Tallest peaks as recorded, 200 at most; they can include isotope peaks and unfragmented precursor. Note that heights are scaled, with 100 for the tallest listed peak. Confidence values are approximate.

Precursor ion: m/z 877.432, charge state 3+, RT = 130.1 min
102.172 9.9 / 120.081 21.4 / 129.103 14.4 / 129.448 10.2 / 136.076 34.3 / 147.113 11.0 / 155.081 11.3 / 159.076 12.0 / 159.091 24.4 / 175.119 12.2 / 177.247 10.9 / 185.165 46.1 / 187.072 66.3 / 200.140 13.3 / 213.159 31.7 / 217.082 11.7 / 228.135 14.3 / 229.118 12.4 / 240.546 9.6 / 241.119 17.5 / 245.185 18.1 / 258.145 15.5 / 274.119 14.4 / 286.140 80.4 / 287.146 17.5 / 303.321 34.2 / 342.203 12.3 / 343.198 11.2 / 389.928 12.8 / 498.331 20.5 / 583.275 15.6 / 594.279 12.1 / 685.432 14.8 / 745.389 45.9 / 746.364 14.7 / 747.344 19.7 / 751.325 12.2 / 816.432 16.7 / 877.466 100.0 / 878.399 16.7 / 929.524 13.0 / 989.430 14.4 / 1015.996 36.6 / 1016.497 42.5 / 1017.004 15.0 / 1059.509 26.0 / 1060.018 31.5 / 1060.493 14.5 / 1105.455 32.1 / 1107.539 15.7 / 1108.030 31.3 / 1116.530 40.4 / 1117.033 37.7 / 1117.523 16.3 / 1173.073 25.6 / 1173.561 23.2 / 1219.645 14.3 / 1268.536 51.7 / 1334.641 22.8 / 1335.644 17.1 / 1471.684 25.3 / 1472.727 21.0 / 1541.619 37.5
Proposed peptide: DAVINSPSEFVHDAFSNDALNVLR, probability 90%
Mods: none
Formula: C115H176N32O39
Calculated mass: 2629.2772 Da
Backbone bonds with an ion: 10 of 23
Stretches of unproven order: D1-A2, P7-F10, V11-H12, A14-D18, A19-L23
What each peak is: imm F at 120.081, a2 at 159.076, y1 at 175.119, b2 at 187.072, a3 at 258.145, b3 at 286.140, b3 M+1 at 287.146, b6-NH3 at 583.275, y6 at 685.432, y18++ at 1015.996, y18++ M+1 at 1016.497, y18++ M+2 at 1017.004, y19++ at 1059.509, y19++ M+1 at 1060.018, b10 at 1060.493, y20-H2O++ at 1107.539, y20-NH3++ at 1108.030, y20++ at 1116.530, y20++ M+1 at 1117.033, y21++ at 1173.073, y11 at 1219.645, y12 at 1334.641, y12 M+1 at 1335.644

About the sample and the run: The digest was prepared with trypsin. Note that fragmentation was by HCD.